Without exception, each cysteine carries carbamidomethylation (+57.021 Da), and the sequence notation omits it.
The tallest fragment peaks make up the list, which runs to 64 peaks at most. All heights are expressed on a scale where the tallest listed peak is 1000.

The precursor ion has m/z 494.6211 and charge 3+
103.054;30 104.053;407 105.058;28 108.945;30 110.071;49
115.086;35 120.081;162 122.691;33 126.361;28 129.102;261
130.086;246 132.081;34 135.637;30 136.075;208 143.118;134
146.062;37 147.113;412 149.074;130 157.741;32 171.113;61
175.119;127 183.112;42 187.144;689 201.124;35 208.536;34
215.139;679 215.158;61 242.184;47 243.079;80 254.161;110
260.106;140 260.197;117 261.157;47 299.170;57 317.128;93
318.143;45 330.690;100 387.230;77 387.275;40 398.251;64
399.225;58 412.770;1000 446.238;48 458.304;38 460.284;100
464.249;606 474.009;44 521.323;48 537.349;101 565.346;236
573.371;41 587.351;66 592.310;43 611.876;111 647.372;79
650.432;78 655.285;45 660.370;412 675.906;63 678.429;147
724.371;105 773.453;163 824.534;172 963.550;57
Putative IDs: {"MQGILDPRPTIIK": "very strong"}
PTMs: none
Elemental formula: C66H116N18O18S
Calculated monoisotopic mass: 1480.8436 Da
Error: -1.4 ppm
Explained intensity: 49%
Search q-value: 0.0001
From protein: Gephyrin (Gphn, Q8BUV3)
Protein's organism: Mus musculus
Fragment matches: y1 at 147.11 | y2 at 260.20 | y3++ at 187.14 | y7 at 824.53 | y7++ at 412.77 | y11++ at 611.88 | y12++ at 675.91 | b2 at 260.11 | b3 at 317.13 | y1-H2O at 129.10 | y1-NH3 at 130.09 | y2-H2O at 242.18 | b2-NH3 at 243.08 | int QGI at 299.17 | int GILD at 399.23 | int PRPTI at 565.35 | int PRPTII at 678.43 | Imm-M at 104.05 | Imm-M 13C at 105.06

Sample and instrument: Sampled organism(s): Mus musculus. Experimental condition: material: retina; genotype: Pde6b rd10 homozygous; health: retinitis pigmentosa model; time: postnatal day 38; setting: dark rearing to postnatal day 28, then cyclic light rearing for 9 days; sex: female. Protease used: trypsin. For these measurements the instrument was Q Exactive and fragmentation was done by HCD.